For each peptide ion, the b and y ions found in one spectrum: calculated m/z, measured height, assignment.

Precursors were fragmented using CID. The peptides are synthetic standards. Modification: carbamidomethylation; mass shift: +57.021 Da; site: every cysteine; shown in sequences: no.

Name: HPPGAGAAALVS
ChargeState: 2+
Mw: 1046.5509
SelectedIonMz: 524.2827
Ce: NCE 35
mz: [205.118, 365.685, 389.193, 422.227, 471.761, 730.363, 843.447]
int: [2, 2, 1, 15, 100, 3, 11]
annotation: ["y2", "b9^2", "b4", "b10^2", "b11^2", "b9", "b10"]

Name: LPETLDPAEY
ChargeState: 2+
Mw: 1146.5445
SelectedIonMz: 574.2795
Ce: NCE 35
mz: [182.081, 211.144, 311.124, 441.234, 479.214, 554.318, 594.241, 669.345, 707.325, 808.372, 837.435, 966.478]
int: [25, 1, 3, 2, 18, 16, 13, 22, 1, 1, 14, 100]
annotation: ["y1", "b2", "y2", "b4", "y4", "b5", "y5", "b6", "y6", "y7", "b8", "b9"]

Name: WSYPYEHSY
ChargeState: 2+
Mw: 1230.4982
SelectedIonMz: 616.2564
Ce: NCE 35
mz: [182.081, 269.113, 274.119, 398.169, 406.172, 437.182, 479.701, 525.719, 534.235, 535.215, 698.278, 795.331, 826.341, 958.394, 963.400, 1045.426]
int: [2, 3, 16, 12, 6, 8, 26, 5, 2, 4, 5, 100, 2, 54, 3, 9]
annotation: ["y1", "y2", "b2", "y6^2", "y3", "b3", "y7^2", "b8^2", "b4", "y4", "y5", "y6", "b6", "y7", "b7", "y8"]

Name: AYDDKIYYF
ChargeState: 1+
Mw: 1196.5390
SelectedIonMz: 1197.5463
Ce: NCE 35
mz: [465.162, 593.257, 706.341, 733.392, 848.419, 869.404, 963.446, 1032.467]
int: [4, 13, 51, 5, 8, 58, 4, 100]
annotation: ["b4", "b5", "b6", "y5", "y6", "b7", "y7", "b8"]

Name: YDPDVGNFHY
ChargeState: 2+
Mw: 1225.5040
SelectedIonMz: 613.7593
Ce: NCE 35
mz: [182.081, 279.098, 466.208, 474.714, 491.177, 523.222, 532.228, 590.246, 637.273, 736.341, 851.368, 948.421, 1045.437]
int: [2, 9, 7, 100, 4, 9, 2, 8, 11, 9, 1, 24, 8]
annotation: ["y1", "b2", "y3", "y8^2", "b4", "b9^2", "y9^2", "b5", "y5", "y6", "y7", "y8", "b9"]

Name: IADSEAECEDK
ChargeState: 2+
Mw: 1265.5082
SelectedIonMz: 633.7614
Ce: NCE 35
mz: [185.128, 262.140, 300.155, 387.187, 391.182, 516.230, 541.701, 551.213, 577.219, 587.267, 680.256, 716.310, 751.293, 876.340, 880.335, 967.367, 1005.383, 1082.394, 1120.410, 1153.431]
int: [5, 7, 12, 6, 5, 21, 10, 30, 5, 13, 33, 13, 75, 6, 24, 31, 8, 100, 10, 18]
annotation: ["b2", "y2", "b3", "b4", "y3", "b5", "y9^2", "y4", "y10^2", "b6", "y5", "b7", "y6", "b8", "y7", "y8", "b9", "y9", "b10", "y10"]

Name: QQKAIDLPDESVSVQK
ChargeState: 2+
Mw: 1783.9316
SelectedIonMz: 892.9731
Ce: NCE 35
mz: [456.257, 461.272, 613.307, 647.372, 684.367, 764.914, 776.415, 797.452, 819.920, 828.944, 988.495, 1101.579, 1216.606, 1329.690, 1400.727]
int: [8, 8, 8, 15, 23, 23, 31, 15, 15, 62, 85, 100, 54, 23, 23]
annotation: ["b4", "y4", "b11^2", "y6", "b6", "y14^2", "y7", "b7", "b15^2", "y15^2", "y9", "y10", "y11", "y12", "y13"]

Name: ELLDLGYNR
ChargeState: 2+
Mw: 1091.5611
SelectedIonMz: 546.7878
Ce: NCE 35
mz: [175.119, 243.134, 289.162, 356.218, 425.725, 452.225, 471.245, 482.267, 509.247, 584.329, 622.331, 641.350, 737.358, 804.414, 850.442, 918.457]
int: [3, 9, 15, 4, 10, 24, 7, 2, 100, 10, 28, 3, 30, 2, 17, 1]
annotation: ["y1", "b2", "y2", "b3", "y7^2", "y3", "b4", "y8^2", "y4", "b5", "y5", "b6", "y6", "b7", "y7", "b8"]

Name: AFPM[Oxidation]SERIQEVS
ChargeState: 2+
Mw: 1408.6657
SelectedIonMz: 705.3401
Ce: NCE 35
mz: [334.161, 462.219, 538.763, 596.287, 603.285, 652.819, 731.405, 835.377, 947.479, 948.461, 1076.519, 1191.567, 1205.562]
int: [1, 2, 2, 100, 43, 71, 2, 2, 1, 5, 7, 3, 3]
annotation: ["y3", "y4", "b9^2", "y10^2", "b10^2", "b11^2", "y6", "b7", "y8", "b8", "b9", "y10", "b10"]

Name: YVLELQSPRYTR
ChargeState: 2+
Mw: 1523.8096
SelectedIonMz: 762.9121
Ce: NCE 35
mz: [263.139, 276.167, 376.223, 390.212, 439.230, 454.241, 505.266, 510.783, 575.304, 595.331, 618.350, 631.846, 675.856, 681.380, 692.384, 746.408, 779.416, 833.440, 907.474, 1020.559, 1086.594, 1149.601, 1249.658, 1262.685, 1350.705]
int: [21, 4, 12, 4, 17, 6, 19, 100, 14, 3, 7, 54, 11, 12, 19, 11, 13, 3, 10, 9, 15, 5, 5, 6, 25]
annotation: ["b2", "y2", "b3", "y6^2", "y3", "y7^2", "b4", "y8^2", "y9^2", "y4", "b5", "y10^2", "b11^2", "y11^2", "y5", "b6", "y6", "b7", "y7", "y8", "b9", "y9", "b10", "y10", "b11"]